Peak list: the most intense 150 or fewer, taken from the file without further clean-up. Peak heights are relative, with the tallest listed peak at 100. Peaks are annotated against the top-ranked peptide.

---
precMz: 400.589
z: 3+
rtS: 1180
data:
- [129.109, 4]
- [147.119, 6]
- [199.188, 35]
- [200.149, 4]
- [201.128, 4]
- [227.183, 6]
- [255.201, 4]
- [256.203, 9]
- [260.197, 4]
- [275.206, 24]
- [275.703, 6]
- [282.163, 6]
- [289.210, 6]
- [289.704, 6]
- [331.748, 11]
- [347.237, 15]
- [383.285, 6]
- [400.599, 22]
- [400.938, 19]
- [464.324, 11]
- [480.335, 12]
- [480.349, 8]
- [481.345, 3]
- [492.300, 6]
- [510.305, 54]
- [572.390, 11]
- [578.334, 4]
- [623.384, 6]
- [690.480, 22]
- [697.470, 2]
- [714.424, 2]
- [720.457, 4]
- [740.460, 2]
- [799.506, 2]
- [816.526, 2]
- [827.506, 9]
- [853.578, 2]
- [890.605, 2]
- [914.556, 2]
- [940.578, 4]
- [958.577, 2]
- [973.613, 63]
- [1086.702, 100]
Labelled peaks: 260.197 is y2 +LK | 623.384 is y5 +IYS | 480.335 is b4 | 940.578 is b8
Top candidate: LIRPPIYSLK (fairly high)
Theoretical neutral mass: 1198.7438 Da
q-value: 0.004
Measured neutral mass: 1198.745 Da
Order taken from the database: L1-P4, I6-S8, L9-K10

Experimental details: Experimental condition: organism: Schwanniomyces etchellsii; strain: CECT 11406; material: yeast cells. The proteins underwent trypsin digestion. What were the spectra measured on? TripleTOF 6600+.